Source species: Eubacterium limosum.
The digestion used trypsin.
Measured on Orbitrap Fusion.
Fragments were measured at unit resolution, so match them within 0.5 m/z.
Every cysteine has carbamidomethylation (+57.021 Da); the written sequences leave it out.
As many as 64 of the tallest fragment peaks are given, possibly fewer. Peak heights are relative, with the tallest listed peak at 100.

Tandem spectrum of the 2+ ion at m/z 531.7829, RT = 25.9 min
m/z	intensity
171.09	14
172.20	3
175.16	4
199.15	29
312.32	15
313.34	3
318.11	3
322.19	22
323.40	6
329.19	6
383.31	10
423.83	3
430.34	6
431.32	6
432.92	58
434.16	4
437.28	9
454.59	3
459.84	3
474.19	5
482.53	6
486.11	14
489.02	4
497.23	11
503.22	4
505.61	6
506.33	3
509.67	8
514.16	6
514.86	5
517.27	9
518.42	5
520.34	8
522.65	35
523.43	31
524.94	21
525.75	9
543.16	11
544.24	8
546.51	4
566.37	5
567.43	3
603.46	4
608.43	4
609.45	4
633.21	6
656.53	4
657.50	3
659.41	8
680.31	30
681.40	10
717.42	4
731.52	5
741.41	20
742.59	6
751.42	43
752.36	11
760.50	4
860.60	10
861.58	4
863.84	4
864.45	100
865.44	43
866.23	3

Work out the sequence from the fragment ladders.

Charge 2+ and m/z 531.7829 put the neutral mass of the precursor at 1061.551 Da.

The y series goes from the C-terminus, and its starting value is water plus a proton (19.018):
y1 175.16: +156.14 = R
y2 322.19: +147.03 = F
y3 437.28: +115.09 = D
y4 566.37: +129.09 = E
y5 680.31: +113.94 = N
y6 751.42: +71.11 = A
y7 864.45: +113.03 = L/I
From the final y ion to the whole peptide (MH+): 198.11 = a gap consistent with P + T, or V + V

Starting from a proton (1.007), the b series reads from the N-terminus:
b2 199.15: +198.14 = a gap consistent with P + T, or V + V
b3 312.32: +113.17 = L/I
b4 383.31: +70.99 = A
b5 497.23: +113.92 = N
b7 741.41: +244.18 = a gap consistent with D + E, or F + P, or L/I + M, or M(+15.99) + P
Gap from the last b ion to MH+ - H2O: 303.14 = a gap consistent with F + R, or M(+15.99) + R

What the steps support is (198.14 Da)LANEDFR; they leave the rest open. I and L are not distinguished.

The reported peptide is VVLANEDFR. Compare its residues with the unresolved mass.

198.14: VV, 198.137 by calculation
Total: 1061.551 Da calculated, 1061.551 Da from the precursor.

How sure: 99%
Peak annotations:
| m/z | ion |
|---|---|
| 171.09 | a2+ |
| 175.16 | y1+ |
| 199.15 | b2+ |
| 312.32 | b3+ |
| 322.19 | y2+ |
| 383.31 | b4+ |
| 432.92 | y7++ |
| 437.28 | y3+ |
| 497.23 | b5+ |
| 522.65 | p-H2O++ |
| 566.37 | y4+ |
| 608.43 | b6-H2O+ |
| 609.45 | b6-NH3+ |
| 680.31 | y5+ |
| 681.40 | y5+ isotope |
| 741.41 | b7+ |
| 742.59 | b7+ isotope |
| 751.42 | y6+ |
| 752.36 | y6+ isotope |
| 864.45 | y7+ |
| 865.44 | y7+ isotope |